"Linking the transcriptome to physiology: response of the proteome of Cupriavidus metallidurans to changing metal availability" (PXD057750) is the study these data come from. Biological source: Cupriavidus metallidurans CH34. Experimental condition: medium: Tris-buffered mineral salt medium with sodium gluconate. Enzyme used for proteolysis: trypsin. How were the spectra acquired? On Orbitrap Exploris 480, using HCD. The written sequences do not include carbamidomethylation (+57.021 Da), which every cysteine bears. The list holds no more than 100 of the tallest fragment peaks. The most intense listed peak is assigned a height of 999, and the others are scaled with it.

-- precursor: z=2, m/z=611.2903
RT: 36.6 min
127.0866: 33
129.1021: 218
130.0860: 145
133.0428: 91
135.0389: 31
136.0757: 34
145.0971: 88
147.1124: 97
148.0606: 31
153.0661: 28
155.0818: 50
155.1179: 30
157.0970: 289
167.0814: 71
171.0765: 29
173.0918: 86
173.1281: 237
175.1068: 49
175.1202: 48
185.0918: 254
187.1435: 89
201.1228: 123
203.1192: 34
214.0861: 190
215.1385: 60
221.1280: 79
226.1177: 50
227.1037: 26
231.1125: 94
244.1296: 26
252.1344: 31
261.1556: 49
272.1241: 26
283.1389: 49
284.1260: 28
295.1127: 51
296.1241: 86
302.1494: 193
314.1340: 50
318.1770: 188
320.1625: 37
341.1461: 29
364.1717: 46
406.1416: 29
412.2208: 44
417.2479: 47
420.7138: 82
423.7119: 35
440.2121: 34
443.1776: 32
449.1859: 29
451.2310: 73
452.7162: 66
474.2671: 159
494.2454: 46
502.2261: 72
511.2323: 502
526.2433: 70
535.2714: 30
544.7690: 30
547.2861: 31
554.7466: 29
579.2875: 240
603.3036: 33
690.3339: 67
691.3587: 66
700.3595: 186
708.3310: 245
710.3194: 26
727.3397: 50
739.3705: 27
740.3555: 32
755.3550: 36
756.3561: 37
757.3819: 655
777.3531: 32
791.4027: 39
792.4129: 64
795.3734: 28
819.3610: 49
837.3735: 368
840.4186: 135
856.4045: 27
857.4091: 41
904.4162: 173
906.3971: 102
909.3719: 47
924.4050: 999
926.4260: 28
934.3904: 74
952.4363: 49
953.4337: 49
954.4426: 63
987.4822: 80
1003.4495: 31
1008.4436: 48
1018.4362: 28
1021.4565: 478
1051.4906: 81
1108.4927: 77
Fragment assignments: 148.0606 [y1 +E]; 451.2310 [y3 +RF]; 579.2875 [y4 +Q]; 708.3310 [y5 +E]; 837.3735 [y6 +E]; 924.4050 [y7 +S]; 1021.4565 [y8 +P]; 511.2323 [y8 2+]; 1108.4927 [y9 +S]; 554.7466 [y9 2+]; 201.1228 [b2 +LS]; 819.3610 [y6-H2O]; 906.3971 [y7-H2O]; 1003.4495 [y8-H2O]; 502.2261 [y8-H2O 2+]; 173.1281 [a2]; 272.1241 [internal SPS]; 296.1241 [internal PSE-H2O]; 314.1340 [internal PSE]; 443.1776 [internal PSEE]; 727.3397 [internal PSEEQR]
Proposed sequence: LSPSEEQRFE [99%]
Matched intensity: 39%; Precursor neutral mass: 1220.566 Da
Another precursor seems to contribute: ATFM[Oxidation]GPEGVGNK (2+, m/z 612.29): 147.1124 [y1]; 173.0918 [b2]; 261.1556 [y2]; 318.1770 [y3]; 320.1625 [b3]; 417.2479 [y4]; 474.2671 [y5]; 700.3595 [y7]; 757.3819 [y8]; 904.4162 [y9]; 1051.4906 [y10]